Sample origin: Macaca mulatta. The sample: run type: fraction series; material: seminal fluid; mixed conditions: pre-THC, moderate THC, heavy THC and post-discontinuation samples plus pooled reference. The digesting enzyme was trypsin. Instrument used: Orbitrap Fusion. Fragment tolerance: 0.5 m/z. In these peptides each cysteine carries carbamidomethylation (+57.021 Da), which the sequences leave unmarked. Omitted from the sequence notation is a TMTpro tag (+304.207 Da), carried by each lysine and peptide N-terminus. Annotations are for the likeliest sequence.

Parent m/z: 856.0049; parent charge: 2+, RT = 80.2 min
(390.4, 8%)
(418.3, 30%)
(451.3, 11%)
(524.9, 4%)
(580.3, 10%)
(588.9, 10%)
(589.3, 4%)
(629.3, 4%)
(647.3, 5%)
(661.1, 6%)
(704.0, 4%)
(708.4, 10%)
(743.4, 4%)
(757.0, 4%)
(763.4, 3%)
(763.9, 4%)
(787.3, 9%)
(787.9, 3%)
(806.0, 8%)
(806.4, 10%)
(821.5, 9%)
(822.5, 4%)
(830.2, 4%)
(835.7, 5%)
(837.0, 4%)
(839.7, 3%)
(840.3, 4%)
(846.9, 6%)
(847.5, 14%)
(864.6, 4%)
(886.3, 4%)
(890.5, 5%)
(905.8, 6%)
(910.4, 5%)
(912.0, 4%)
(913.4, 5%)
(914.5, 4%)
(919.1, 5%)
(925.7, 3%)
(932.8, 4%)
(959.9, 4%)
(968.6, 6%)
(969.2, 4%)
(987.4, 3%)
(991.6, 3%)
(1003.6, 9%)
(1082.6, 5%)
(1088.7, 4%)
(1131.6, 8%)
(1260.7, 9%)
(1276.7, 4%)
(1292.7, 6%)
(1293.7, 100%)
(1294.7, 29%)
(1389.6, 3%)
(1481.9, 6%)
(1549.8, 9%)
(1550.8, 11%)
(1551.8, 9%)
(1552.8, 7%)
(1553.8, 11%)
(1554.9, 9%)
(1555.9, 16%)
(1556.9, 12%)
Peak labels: 390.4 a1, 418.3 b1, 451.3 y1, 580.3 y2, 629.3 b3, 647.3 y8(2+), 708.4 y3, 743.4 b4, 821.5 y4, 822.5 y4 iso1, 890.5 b5, 968.6 y5, 1003.6 b6, 1082.6 y6, 1131.6 b7, 1260.7 b8, 1276.7 y8-NH3, 1293.7 y8, 1294.7 y8 iso1
Peptide call: LPNNFLQEK
Probability correct: 99%
Molecular formula: C66[13C]14H129N15[15N]4O21; Theoretical neutral mass: 1709.9962 Da; Precursor neutral mass: 1709.995 Da; Order taken from the database: P2-N3